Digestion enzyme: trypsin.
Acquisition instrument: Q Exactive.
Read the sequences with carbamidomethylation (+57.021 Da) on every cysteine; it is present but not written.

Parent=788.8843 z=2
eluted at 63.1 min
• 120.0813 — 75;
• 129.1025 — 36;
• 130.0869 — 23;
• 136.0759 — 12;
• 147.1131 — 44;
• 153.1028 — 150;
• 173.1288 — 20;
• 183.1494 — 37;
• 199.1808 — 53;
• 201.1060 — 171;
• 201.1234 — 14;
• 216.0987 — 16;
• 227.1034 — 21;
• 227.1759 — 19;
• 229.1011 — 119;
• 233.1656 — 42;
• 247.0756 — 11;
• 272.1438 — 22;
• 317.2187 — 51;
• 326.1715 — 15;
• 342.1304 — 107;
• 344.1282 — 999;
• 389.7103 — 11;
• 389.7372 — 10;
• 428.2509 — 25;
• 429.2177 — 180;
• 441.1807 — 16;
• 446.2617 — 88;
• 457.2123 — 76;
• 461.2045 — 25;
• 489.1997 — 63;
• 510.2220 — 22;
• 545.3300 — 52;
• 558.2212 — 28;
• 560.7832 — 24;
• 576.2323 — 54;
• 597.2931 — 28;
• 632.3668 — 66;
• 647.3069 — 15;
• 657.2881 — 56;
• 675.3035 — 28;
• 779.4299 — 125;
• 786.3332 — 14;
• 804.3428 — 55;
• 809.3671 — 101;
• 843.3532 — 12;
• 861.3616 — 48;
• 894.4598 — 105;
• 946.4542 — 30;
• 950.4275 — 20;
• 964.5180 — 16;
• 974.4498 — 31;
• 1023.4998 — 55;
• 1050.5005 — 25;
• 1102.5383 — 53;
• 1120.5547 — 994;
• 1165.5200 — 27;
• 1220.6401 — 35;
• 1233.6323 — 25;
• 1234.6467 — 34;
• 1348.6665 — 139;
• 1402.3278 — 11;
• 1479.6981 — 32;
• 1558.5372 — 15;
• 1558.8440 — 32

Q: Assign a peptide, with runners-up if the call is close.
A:
* PMDIPEDFSVEGLK, 99%

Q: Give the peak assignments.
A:
* 120.0813 = immonium F
* 129.1025 = y1-H2O
* 130.0869 = y1-NH3
* 147.1131 = y1
* 201.1060 = a2
* 227.1034 = PE internal
* 229.1011 = b2
* 247.0756 = MD internal
* 317.2187 = y3
* 326.1715 = DIP internal
* 342.1304 = PED internal
* 344.1282 = b3
* 428.2509 = y4-H2O
* 429.2177 = a4
* 446.2617 = y4
* 457.2123 = b4
* 489.1997 = PEDF internal
* 545.3300 = y5
* 560.7832 = y10^2
* 576.2323 = PEDFS internal
* 632.3668 = y6
* 675.3035 = PEDFSV internal
* 779.4299 = y7
* 894.4598 = y8
* 1023.4998 = y9
* 1102.5383 = y10-H2O
* 1120.5547 = y10
* 1233.6323 = y11
* 1348.6665 = y12
* 1479.6981 = y13

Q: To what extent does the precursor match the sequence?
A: That is an error of +3.2 ppm, since the calculated m/z is 788.8818.

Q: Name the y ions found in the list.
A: y1, y3, y4, y5, y6, y7, y8, y9, y10, y11, y12 and y13.